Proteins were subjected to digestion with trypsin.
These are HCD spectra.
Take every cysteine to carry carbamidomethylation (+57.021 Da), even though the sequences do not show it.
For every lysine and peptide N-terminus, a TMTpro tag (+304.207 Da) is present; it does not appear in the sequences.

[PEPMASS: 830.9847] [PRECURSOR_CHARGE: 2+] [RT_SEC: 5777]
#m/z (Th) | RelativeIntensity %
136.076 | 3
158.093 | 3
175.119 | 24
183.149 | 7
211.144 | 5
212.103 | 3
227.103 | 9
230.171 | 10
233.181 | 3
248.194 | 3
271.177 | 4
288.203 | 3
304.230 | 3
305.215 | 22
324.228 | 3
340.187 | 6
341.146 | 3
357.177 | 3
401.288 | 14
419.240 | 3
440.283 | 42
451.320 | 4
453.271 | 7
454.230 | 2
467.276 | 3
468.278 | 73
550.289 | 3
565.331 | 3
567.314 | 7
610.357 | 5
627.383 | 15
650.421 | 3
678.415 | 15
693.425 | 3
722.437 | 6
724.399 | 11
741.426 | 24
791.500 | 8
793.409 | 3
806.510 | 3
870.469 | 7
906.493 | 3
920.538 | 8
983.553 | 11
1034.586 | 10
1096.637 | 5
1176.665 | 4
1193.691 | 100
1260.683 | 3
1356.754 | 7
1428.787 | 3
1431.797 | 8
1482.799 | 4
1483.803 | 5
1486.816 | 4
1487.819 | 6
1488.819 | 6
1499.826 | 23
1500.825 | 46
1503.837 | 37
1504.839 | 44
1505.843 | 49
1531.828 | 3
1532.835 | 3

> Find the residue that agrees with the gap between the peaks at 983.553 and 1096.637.
The residue matching the gap of 113.084 is leucine or isoleucine (L/I), residue mass 113.084.

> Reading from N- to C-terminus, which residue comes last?
Arginine, i.e. R.

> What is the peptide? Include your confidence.
- YPILENPEILR [firm]

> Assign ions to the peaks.
136.08 imm(Y); 158.09 y1-NH3; 175.12 y1; 183.15 int PI-CO; 211.14 int PI; 212.10 int NP; 227.10 int PE; 271.18 y2-NH3; 288.20 y2; 305.22 intact tag; 324.23 int PIL; 340.19 int PEI; 341.15 int ENP; 357.18 int LEN; 401.29 y3; 440.28 a1; 453.27 int PILE; 454.23 int LENP; 468.28 b1; 565.33 b2; 567.31 int PILEN; 610.36 y5-NH3; 627.38 y5; 650.42 a3; 678.42 b3; 724.40 y6-NH3; 741.43 y6; 791.50 b4; 870.47 y7; 920.54 b5; 983.55 y8; 1034.59 b6; 1096.64 y9; 1176.67 y10-NH3; 1193.69 y10; 1260.68 b8

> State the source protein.
Cyclin-H (CCNH, P51946, Homo sapiens), residues 178 to 188.

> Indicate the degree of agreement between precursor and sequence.
Taking 830.9833 as the calculated m/z, the error equals +1.7 ppm.

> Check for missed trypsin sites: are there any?
Zero missed sites.